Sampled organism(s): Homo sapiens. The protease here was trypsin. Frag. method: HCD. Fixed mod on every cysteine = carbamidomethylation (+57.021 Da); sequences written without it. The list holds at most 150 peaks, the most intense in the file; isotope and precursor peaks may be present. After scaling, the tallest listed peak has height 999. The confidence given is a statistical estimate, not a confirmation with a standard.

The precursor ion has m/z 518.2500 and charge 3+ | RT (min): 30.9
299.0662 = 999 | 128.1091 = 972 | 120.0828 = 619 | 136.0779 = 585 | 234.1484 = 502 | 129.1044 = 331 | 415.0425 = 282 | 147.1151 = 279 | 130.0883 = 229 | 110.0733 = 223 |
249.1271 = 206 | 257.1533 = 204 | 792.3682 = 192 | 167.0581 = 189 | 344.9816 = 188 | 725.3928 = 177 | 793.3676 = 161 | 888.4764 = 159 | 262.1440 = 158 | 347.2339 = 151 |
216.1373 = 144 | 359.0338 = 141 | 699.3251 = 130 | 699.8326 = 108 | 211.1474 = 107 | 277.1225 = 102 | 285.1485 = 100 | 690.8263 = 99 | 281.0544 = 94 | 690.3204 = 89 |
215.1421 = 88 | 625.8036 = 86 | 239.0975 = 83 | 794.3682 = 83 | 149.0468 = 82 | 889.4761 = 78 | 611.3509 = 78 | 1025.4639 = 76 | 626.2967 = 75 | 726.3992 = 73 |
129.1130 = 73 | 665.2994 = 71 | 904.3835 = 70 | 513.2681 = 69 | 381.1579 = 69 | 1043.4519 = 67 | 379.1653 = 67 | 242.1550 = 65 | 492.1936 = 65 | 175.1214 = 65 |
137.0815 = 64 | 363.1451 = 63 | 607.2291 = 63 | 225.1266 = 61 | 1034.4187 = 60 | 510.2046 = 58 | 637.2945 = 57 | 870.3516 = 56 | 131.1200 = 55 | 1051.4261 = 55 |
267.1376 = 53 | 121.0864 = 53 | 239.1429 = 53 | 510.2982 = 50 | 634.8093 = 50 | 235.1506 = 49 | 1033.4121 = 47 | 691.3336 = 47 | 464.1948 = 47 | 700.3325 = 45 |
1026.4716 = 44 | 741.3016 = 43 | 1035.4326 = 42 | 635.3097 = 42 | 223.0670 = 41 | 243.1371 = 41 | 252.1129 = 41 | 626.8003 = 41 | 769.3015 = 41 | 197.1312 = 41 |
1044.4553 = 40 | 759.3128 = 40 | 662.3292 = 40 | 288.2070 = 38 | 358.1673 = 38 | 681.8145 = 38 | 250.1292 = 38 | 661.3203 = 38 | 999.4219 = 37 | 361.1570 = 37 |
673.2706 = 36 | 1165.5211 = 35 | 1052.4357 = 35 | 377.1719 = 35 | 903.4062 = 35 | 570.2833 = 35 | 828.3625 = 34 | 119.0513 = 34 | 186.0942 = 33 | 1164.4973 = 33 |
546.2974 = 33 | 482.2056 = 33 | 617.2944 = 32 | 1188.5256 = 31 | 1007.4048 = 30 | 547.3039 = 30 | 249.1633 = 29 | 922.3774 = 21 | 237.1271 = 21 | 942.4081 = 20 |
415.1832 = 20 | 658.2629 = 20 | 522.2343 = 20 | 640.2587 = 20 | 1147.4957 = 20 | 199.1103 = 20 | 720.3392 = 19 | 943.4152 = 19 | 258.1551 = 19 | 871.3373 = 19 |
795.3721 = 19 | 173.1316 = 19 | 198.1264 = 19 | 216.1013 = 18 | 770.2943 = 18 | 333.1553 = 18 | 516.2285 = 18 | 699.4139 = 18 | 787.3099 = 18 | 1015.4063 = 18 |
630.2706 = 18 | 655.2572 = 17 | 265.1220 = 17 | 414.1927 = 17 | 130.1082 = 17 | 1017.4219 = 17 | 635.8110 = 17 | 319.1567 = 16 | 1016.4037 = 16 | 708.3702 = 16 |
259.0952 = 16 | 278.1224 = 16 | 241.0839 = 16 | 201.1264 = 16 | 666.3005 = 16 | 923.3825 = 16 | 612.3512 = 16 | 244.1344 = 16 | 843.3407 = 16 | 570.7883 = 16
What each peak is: 147.1151 [y1] | 234.1484 [y2] | 347.2339 [y3] | 510.2982 [y4] | 611.3509 [y5] | 725.3928 [y6] | 513.2681 [y8^2] | 570.2833 [y9^2] | 634.8093 [y10^2] | 699.3251 [y11^2] | 285.1485 [b2] | 414.1927 [b3] | 665.2994 [b5] | 333.1553 [b5^2] | 828.3625 [b6] | 942.4081 [b7] | 1043.4519 [b8] | 522.2343 [b8^2] | 129.1044 [y1-H2O] | 130.0883 [y1-NH3] | 216.1373 [y2-H2O] | 708.3702 [y6-NH3] | 625.8036 [y10-H2O^2] | 626.2967 [y10-NH3^2] | 690.3204 [y11-H2O^2] | 267.1376 [b2-H2O] | 1188.5256 [b9-H2O] | 128.1091 [a1] | 257.1533 [a2] | 173.1316 [IS-CO internal] | 201.1264 [IS internal] | 216.1013 [NT internal] | 237.1271 [TY-CO internal] | 241.0839 [EE-H2O internal] | 252.1129 [NH internal] | 259.0952 [EE internal] | 265.1220 [TY internal] | 361.1570 [YNT-H2O internal] | 363.1451 [ENH-H2O internal] | 379.1653 [YNT internal] | 381.1579 [ENH internal] | 510.2046 [EENH internal] | 516.2285 [HYNT internal] | 110.0733 [immonium H] | 136.0779 [immonium Y] | 129.1130 [a1 iso1] | 130.1082 [y1-H2O iso1] | 137.0815 [immonium Y iso1] | 235.1506 [y2 iso1] | 258.1551 [a2 iso1] | 570.7883 [y9^2 iso1] | 612.3512 [y5 iso1] | 626.8003 [y10-NH3^2 iso1] | 635.3097 [y10^2 iso1] | 635.8110 [y10^2 iso2] | 666.3005 [b5 iso1] | 690.8263 [y11-H2O^2 iso1] | 691.3336 [y11-H2O^2 iso2] | 699.8326 [y11^2 iso1] | 700.3325 [y11^2 iso2] | 726.3992 [y6 iso1] | 943.4152 [b7 iso1] | 1044.4553 [b8 iso1]
Candidates: {"[Acetyl]-LEENHYNTYISK": 0.99}
Modifications: acetylation on the N-terminus
Elemental formula: C69H101N17O24
Precursor error: +4.9 ppm
Cleavages seen: 11 of 11
From protein: Fibroblast growth factor 1 (FGF1, P05230)
Residues: 104-115
Organism: Homo sapiens
Order not fixed by the main ion series: none